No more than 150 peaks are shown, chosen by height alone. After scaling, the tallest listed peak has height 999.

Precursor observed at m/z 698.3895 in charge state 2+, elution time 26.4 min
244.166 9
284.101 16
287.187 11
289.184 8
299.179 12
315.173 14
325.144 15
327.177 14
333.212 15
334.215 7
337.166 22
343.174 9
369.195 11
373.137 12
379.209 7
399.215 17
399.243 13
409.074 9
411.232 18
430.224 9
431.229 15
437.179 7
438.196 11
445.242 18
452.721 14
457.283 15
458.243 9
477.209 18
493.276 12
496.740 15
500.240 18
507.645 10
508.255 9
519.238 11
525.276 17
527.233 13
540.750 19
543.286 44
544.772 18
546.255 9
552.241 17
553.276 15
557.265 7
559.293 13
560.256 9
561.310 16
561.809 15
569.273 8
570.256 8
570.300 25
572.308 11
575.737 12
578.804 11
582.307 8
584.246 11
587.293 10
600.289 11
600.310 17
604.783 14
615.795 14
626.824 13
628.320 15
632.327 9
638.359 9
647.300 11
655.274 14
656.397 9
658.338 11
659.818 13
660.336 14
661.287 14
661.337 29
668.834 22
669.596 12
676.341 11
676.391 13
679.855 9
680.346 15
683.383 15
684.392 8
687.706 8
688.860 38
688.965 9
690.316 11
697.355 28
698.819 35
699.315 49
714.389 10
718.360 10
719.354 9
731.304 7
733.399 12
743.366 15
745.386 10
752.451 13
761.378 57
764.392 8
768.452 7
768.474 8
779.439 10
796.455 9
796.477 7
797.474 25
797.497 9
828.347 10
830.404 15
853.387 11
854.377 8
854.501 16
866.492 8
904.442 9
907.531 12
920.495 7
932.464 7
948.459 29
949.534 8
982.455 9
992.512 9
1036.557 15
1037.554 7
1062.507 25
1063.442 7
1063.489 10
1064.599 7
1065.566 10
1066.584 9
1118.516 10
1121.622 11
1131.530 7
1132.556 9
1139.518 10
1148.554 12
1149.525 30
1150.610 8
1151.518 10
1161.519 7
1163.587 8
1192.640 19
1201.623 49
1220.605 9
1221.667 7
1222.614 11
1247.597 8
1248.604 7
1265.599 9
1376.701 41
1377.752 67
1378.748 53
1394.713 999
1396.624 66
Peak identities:
- 315.173: a3
- 343.174: b3
- 543.286: y6
- 553.276: b6-NH3
- 561.310: b12++
- 561.809: b12++ 13C
- 570.300: b6
- 600.310: y7
- 683.383: b7
- 684.392: b7 13C
- 768.474: a8
- 779.439: b8-NH3
- 796.477: b8
- 1064.599: b11
- 1121.622: b12
- 1192.640: b13
- 1221.667: y14-H2O
Suggested sequence: RGEVAGLLGPNGAGK
ID confidence: high, 90%
PTMs: none
Formula: C59H102N20O19
Explained intensity: 8%
Cleavages seen: 8 of 14
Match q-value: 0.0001
Protein: Lipopolysaccharide export system ATP-binding protein LptB (CCNA_03714, A0A0H3CCX7)
Taxon: Caulobacter vibrioides
Measured neutral mass: 1394.764 Da

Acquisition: The sample originates from Caulobacter vibrioides NA1000. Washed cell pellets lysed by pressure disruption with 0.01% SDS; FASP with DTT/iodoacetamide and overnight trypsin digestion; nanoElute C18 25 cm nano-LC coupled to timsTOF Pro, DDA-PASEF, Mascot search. The enzyme used for digestion was trypsin. The instrument in this experiment was timsTOF Pro.